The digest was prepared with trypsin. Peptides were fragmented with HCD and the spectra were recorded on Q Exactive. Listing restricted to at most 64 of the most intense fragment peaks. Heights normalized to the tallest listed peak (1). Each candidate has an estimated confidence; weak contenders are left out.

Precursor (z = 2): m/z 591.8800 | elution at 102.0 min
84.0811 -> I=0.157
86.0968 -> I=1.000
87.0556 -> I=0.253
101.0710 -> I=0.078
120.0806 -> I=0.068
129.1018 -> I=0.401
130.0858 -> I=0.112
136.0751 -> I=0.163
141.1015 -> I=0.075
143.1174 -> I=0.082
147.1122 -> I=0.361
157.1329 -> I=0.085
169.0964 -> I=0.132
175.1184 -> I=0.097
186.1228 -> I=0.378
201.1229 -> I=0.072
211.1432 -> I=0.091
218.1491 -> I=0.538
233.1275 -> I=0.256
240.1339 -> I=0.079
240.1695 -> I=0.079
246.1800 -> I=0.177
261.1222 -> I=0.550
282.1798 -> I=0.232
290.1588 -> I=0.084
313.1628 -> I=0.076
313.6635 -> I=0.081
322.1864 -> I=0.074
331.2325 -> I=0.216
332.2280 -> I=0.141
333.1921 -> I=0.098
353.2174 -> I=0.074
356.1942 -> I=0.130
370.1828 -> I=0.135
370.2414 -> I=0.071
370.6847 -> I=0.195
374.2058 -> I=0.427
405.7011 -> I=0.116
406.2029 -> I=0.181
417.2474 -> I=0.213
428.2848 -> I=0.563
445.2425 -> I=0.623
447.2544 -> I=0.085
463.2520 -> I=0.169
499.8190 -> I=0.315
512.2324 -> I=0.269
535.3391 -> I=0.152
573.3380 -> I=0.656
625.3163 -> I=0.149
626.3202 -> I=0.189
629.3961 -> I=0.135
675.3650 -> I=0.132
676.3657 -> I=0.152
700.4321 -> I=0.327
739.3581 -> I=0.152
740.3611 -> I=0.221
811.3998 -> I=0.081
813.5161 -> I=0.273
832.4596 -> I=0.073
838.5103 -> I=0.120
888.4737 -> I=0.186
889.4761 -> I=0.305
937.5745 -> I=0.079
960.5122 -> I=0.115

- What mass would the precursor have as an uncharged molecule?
  1181.745 Da, the result of (m/z minus 1.00728) times 2.

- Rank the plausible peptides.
  LAK[Carbamidomethyl]LAGGVAVVK
Confidence: fairly confident, 90%

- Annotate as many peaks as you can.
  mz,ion
147.11,y1
246.18,y2
629.40,y7
700.43,y8
813.52,y9
499.82,y10^2
535.34,y11^2
370.24,b3
838.51,b9
937.57,b10
129.10,y1-H2O
130.09,y1-NH3
353.22,b3-NH3
157.13,a2
84.08,immonium K-NH3
86.10,immonium L/I

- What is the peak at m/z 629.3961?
  The peak at m/z 629.3961 comes from y7, that is, the last 7 residues (GGVAVVK), charge 1+.

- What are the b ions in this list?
  b3, b9 and b10.

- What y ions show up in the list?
  y1, y2, y7, y8, y9, y10 and y11.

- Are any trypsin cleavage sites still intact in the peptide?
  None were missed.